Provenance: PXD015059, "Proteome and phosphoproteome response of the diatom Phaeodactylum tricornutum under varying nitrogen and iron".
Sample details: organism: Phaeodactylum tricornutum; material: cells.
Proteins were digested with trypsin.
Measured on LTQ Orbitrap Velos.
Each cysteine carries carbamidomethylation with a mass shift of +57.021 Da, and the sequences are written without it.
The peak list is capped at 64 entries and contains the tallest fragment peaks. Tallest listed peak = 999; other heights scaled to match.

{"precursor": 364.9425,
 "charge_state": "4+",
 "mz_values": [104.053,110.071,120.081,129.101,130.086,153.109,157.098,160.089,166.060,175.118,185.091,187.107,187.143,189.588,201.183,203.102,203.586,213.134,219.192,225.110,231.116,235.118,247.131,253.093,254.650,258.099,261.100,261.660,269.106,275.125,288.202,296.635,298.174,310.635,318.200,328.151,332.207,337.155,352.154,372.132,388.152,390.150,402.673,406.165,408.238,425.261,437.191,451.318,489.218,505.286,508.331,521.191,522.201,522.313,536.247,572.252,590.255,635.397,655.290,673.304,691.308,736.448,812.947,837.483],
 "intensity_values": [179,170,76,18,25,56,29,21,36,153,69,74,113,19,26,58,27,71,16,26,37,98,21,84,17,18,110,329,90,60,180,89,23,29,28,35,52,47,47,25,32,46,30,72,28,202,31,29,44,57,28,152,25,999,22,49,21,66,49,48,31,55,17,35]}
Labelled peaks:
y1 +R: 175.118
y2 +L: 288.202
y3 +H: 425.261
y3++: 213.134
y4 +P: 522.313
y4++: 261.660
y5 +I: 635.397
y5++: 318.200
y6 +T: 736.448
b2 +MH: 269.106
b3 +H: 406.165
b3++: 203.586
b4 +D: 521.191
b4++: 261.100
b5++ +V: 310.635
y3-NH3: 408.238
y4-NH3: 505.286
b3-H2O: 388.152
b6-H2O++: 352.154
b7-H2O++: 402.673
internal TT-H2O: 185.091
internal TT: 203.102
internal PH: 235.118
internal HH-CO: 247.131
internal HD: 253.093
internal HH: 275.125
internal HHD: 390.150
internal HHDV: 489.218
M immonium: 104.053
H immonium: 110.071
Proposed peptide: MHHDVTTIPHLR, 0.99
PTMs: none
Elemental formula: C63H101N21O17S
Share of listed intensity explained: 74%
Bond coverage: 10 of 11
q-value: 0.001
Order taken from the database: M1-H2